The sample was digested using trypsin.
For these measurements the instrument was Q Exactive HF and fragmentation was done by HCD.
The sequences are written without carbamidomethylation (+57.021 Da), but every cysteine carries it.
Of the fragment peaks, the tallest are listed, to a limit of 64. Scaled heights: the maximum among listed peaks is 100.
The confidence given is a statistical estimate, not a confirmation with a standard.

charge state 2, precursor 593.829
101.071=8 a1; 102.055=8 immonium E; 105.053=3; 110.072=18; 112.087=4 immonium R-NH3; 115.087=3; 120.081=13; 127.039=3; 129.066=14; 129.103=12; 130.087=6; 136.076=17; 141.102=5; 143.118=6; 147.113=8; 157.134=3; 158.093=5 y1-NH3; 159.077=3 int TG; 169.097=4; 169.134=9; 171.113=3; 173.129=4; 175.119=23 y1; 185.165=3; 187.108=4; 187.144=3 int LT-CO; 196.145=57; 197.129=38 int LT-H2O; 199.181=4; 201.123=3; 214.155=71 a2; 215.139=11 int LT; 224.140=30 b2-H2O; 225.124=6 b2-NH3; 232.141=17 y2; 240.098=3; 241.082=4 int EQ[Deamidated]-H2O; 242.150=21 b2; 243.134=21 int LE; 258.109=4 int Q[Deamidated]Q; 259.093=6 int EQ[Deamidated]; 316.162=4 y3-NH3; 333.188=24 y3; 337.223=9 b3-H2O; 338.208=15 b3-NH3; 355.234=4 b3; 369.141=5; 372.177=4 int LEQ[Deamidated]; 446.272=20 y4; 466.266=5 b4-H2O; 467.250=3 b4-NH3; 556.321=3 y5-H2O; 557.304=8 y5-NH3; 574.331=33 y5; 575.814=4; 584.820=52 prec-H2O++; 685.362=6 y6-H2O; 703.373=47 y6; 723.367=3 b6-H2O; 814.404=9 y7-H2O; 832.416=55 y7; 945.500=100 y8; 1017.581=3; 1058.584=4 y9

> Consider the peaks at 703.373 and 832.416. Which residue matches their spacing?
The match is glutamate (E): gap 129.043, residue mass 129.043.

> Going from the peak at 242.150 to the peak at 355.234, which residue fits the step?
Here the gap is 113.084, a match for leucine or isoleucine (L/I) with its residue mass of 113.084.

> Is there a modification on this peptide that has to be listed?
Yes, the following: deamidation on Q5.

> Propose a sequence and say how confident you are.
QILEQ[Deamidated]QLTGR
Conf.: 99%
Alternatives: -